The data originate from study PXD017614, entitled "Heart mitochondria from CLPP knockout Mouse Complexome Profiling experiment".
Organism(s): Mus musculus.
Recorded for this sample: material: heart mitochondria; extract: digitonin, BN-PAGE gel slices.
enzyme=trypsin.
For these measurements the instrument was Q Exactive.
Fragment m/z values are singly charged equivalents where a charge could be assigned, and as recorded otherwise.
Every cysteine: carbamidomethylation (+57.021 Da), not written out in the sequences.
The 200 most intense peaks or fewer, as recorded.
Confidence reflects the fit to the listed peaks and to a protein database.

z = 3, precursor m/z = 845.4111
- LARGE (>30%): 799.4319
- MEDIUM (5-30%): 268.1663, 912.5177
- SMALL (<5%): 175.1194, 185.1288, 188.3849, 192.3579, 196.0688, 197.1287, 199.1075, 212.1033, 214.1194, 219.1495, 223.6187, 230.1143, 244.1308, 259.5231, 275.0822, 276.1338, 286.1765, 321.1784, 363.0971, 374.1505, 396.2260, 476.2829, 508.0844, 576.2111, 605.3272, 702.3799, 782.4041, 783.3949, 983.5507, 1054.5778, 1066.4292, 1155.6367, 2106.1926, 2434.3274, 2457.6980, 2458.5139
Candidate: VNCSDNEFTQALTAAIPPESLTR, secure
Modifications: only the fixed ones; Chemical formula: C107H172N30O39S; Calculated monoisotopic mass: 2533.2119 Da; Precursor mass error: -0.2 ppm; Matched intensity: 83%; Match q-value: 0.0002; Protein match: MICOS complex subunit Mic60 (Immt, Q8CAQ8); Observed mass: 2533.211 Da
Matched peaks:
175.1194  y1
185.1288  int(AL)
212.1033  int(TQ-H2O)
214.1194  b2
230.1143  int(TQ)
244.1308  int(TAA)
268.1663  int(ALT-H2O)
275.0822  int(NC)
286.1765  int(ALT)
363.0971  int(CSD)
374.1505  b3
476.2829  y4
576.2111  b5
605.3272  y5
702.3799  y6
782.4041  y7-NH3
799.4319  y7
912.5177  y8
983.5507  y9
1155.6367  y11